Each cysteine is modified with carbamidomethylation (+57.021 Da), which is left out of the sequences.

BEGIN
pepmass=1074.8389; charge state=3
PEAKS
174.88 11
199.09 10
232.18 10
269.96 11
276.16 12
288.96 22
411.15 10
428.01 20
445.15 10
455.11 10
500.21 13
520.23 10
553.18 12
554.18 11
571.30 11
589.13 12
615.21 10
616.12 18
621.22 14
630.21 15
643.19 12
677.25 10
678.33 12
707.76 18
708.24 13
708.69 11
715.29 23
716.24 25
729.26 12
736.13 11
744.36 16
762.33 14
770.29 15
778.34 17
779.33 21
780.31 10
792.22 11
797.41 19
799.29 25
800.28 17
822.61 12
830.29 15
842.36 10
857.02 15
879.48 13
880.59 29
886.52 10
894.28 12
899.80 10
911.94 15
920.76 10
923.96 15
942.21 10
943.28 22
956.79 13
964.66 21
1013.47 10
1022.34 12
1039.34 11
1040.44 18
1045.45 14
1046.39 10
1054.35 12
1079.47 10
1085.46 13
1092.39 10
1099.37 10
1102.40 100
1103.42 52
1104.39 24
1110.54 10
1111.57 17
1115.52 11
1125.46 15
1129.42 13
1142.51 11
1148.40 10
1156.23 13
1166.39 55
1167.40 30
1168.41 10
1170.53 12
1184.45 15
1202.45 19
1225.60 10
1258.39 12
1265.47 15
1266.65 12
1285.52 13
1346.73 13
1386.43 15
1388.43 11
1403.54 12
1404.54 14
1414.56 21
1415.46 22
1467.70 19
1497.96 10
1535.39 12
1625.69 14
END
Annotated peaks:
276.16	y2 +TR
520.23	y4 +PM(ox)
678.33	y6 +TG
779.33	y7 +T
894.28	y8 +D
1022.34	y9 +Q
1166.39	y11 +GS
1265.47	y12 +V
288.96	b3 +ACG
643.19	b7
799.29	b8 +R
1054.35	b11 +PGT
1125.46	b12 +A
1285.52	b13 +C
1414.56	b14 +E
707.76	b14++
1148.40	y11-H2O
455.11	b5-H2O
445.15	a5
615.21	a7
1467.70	y28++ or y14
780.31	y7 M+1
1167.40	y11 M+1
1266.65	y12 M+1
1415.46	b14 M+1
Potential peptides:
* ACGLAGIRPGTACEPLMTTVGSQDTTGPM(ox)TR 99%
Modified residues: oxidation on M29
Elemental formula: C130H220N40O47S4
Precursor mass error: +0.4 ppm
Matched intensity: 27%
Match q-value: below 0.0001
Source protein: Aconitate hydratase B (Tery_0664, Q118H1)
Residues: 382-412
Precursor neutral mass: 3221.495 Da
Order taken from the database: A1-G3, L4-I7, P9-T11, P15-T19, G21-S22, T26-G27, P28-M29, T30-R31

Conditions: The sample was sourced from Trichodesmium erythraeum IMS101. Sample details: strain: IMS101. Digestion of the proteins employed trypsin. MS used: Orbitrap Fusion. Fragment masses are of low resolution, good to about 0.5 m/z.